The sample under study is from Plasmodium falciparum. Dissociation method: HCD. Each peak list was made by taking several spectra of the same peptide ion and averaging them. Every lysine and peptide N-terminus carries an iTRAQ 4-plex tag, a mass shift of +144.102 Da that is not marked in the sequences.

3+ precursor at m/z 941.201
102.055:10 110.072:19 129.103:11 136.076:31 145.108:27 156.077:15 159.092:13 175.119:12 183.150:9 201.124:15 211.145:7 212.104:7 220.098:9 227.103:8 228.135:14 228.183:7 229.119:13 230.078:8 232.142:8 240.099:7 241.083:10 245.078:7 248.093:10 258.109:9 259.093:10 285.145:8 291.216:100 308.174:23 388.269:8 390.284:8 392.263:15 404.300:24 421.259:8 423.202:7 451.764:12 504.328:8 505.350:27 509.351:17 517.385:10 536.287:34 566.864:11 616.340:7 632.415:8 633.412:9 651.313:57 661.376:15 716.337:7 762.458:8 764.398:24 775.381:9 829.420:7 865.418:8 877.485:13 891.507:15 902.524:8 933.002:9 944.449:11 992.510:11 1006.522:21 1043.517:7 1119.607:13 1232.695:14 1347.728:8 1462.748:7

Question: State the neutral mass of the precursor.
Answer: Result 2820.581 Da; calc: (m/z − 1.00728) × 3.

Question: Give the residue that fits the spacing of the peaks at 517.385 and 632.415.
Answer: Gap 115.030: aspartate (D), residue mass 115.027.

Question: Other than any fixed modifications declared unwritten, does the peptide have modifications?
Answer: Nope.

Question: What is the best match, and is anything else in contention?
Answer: {"KEDIQLSELTEDDIKDILK": "99%"}

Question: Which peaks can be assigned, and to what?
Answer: 102.055 (Imm-E), 145.108 (tag ion), 291.216 (y1), 404.300 (y2), 451.764 (b5^2), 509.351 (y6^2), 517.385 (y3), 566.864 (y7^2), 616.340 (b8^2), 632.415 (y4), 661.376 (b3), 902.524 (b5)